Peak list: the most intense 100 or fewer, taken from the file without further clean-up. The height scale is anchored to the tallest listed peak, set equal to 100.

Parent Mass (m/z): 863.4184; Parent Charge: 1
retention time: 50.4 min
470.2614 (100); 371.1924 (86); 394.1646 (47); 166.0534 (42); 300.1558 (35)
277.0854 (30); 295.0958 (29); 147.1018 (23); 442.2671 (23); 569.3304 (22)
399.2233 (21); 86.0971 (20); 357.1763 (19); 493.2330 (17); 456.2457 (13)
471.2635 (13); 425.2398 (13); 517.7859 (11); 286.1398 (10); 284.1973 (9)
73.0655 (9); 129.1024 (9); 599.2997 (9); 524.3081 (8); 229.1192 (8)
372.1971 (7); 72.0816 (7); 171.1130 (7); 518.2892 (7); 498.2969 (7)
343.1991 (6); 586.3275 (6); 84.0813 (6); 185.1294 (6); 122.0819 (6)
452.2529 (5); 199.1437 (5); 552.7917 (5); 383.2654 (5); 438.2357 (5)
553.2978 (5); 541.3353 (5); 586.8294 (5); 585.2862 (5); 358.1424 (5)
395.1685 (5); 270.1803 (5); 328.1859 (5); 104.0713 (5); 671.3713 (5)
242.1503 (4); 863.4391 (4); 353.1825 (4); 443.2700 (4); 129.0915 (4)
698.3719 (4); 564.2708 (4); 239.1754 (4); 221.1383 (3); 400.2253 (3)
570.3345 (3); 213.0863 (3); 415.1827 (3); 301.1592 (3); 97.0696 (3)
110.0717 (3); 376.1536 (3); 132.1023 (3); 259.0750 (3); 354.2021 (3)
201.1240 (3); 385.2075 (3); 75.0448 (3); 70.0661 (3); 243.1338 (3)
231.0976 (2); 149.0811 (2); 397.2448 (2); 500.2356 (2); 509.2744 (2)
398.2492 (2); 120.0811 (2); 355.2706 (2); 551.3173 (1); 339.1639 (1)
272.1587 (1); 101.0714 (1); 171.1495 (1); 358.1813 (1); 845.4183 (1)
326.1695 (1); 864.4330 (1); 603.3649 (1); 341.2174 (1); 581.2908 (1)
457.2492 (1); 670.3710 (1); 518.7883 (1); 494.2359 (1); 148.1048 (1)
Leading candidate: ADIAVVEM(ox)
Assignment confidence: very strong
Mass error: +0.6 ppm | Share of listed intensity explained: 69% | Cleavages seen: 5 of 7 | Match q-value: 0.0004 | Order not shown by the fragments: A1-I3
Peak annotations: b5 = 470.2614; b4 = 371.1924; y3 = 394.1646; y1 = 166.0534; b3 = 300.1558; y2-H2O = 277.0854; y2 = 295.0958; a5 = 442.2671; b6 = 569.3304; internal-DIAV = 399.2233; imm L/I = 86.0971; y4 = 493.2330; b5 isotope = 471.2635; internal-IAV = 284.1973; internal-DI = 229.1192; b4 isotope = 372.1971; imm V = 72.0816; internal-AV = 171.1130; a4 = 343.1991; internal-IA = 185.1294; b5-H2O = 452.2529; internal-VV = 199.1437; internal-IAVV = 383.2654; a6 = 541.3353; y3 isotope = 395.1685; internal-AVV = 270.1803; internal-VVE = 328.1859; b4-H2O = 353.1825; a5 isotope = 443.2700; b7 = 698.3719; y5 = 564.2708; internal-DIAV isotope = 400.2253; b6 isotope = 570.3345; b3 isotope = 301.1592; y3-H2O = 376.1536; internal-DI-CO = 201.1240; y2-CH4SO = 231.0976; b6-H2O = 551.3173; a3 = 272.1587; internal-VV-CO = 171.1495; y4 isotope = 494.2359

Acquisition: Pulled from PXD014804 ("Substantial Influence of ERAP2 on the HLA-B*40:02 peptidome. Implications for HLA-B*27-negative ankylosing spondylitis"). Source species: Homo sapiens. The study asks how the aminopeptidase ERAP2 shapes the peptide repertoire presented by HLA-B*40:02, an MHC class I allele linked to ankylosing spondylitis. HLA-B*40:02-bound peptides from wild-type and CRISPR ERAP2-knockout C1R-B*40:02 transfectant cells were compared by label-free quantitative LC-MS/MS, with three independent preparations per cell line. Sample details: strain: HMy2.C1R transfected with HLA-B*40:02; material: B lymphoblastoid cells; extract: HLA class I-bound peptides (W6/32 immunoaffinity, acid elution). Protease digestion: not performed. MS/MS on Q Exactive, fragmentation by HCD.